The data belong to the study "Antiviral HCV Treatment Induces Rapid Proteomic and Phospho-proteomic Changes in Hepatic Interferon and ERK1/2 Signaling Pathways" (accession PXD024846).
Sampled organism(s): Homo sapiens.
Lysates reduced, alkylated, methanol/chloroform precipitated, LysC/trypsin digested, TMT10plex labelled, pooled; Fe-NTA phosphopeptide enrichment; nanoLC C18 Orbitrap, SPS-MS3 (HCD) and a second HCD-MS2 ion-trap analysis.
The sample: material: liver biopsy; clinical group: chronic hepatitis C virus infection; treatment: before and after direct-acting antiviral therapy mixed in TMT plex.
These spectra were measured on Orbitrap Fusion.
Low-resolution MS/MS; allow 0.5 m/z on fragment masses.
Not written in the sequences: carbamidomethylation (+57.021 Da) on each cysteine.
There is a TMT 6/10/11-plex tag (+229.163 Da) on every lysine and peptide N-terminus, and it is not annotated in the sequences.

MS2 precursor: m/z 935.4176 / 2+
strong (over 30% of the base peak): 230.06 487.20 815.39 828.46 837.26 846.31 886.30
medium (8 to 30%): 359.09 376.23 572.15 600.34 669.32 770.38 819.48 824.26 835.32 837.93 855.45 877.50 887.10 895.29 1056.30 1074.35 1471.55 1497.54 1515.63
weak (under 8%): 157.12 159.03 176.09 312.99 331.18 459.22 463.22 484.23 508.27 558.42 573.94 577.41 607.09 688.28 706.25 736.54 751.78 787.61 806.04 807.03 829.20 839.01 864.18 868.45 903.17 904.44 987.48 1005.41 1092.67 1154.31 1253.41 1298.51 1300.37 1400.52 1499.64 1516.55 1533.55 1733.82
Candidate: EQLS[Phospho]TS[Phospho]EENSK, very likely; else EQLST[Phospho]S[Phospho]EENSK, long shot
Mods: phosphorylation on S4 and phosphorylation on S6
Mass error: -0.3 ppm
Intensity explained: 26%
Bonds covered: 9 of 10
Residues the ladder does not order: S4-T5
Ions assigned (first sequence):
331.18  a1
359.09  b1
376.23  y1
459.22  a2
463.22  y2
487.20  b2
572.15  a3
577.41  y3
600.34  b3
669.32  b4-H3PO4
688.28  y4-H2O
706.25  y4
770.38  b5-H3PO4
835.32  y5
868.45  b5
886.30  p-H3PO4(2+)
904.44  y6-H3PO4
1005.41  y7-H3PO4
1253.41  y8-NH3